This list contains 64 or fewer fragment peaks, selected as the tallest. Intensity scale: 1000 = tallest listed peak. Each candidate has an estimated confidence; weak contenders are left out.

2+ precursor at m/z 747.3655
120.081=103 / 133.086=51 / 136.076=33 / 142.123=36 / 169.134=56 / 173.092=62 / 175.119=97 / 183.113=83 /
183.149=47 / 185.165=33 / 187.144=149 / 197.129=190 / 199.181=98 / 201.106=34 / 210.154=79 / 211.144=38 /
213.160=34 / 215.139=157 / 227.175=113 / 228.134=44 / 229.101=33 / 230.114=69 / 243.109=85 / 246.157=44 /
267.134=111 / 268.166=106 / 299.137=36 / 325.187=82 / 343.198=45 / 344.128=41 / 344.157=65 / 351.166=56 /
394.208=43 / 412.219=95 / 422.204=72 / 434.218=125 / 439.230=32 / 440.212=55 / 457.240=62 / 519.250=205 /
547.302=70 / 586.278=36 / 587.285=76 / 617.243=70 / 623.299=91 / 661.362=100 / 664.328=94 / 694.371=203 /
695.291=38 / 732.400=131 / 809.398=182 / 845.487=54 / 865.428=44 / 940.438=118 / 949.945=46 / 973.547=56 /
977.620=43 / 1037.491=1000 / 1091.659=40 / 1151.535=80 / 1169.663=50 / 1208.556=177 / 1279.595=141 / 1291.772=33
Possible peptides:
1. LTAGNPMN(deam)FLGMAR (confidence 0.99)
Mods: deamidation on N8
Elemental formula: C64H104N18O19S2
Calculated monoisotopic mass: 1492.7167 Da
Precursor mass error: -0.1 ppm
Matched intensity: 64%
Backbone bonds with an ion: 11 of 13
Taxon: Synechocystis sp.
Precursor neutral mass: 1492.716 Da
Peaks accounted for:
  175.119 y1
  246.157 y2
  434.218 y4
  547.302 y5
  694.371 y6
  809.398 y7
  940.438 y8
  1037.491 y9
  519.250 y9++
  1151.535 y10
  1208.556 y11
  1279.595 y12
  215.139 b2
  343.198 b4
  457.240 b5
  197.129 b2-H2O
  268.166 b3-H2O
  325.187 b4-H2O
  439.230 b5-H2O
  440.212 b5-NH3
  187.144 a2
  173.092 internal TA
  201.106 internal PM-CO
  229.101 internal PM
  230.114 internal TAG
  243.109 internal AGN
  344.128 internal PMN(deam)
  344.157 internal TAGN
  120.081 imm(F)

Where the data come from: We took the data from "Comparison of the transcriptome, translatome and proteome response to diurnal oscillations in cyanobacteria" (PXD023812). Sample origin: Synechocystis sp. PCC 6803 substr. GT-I. Enzymatic digestion was performed using trypsin. Acquisition details: instrument Q Exactive HF, fragmentation HCD.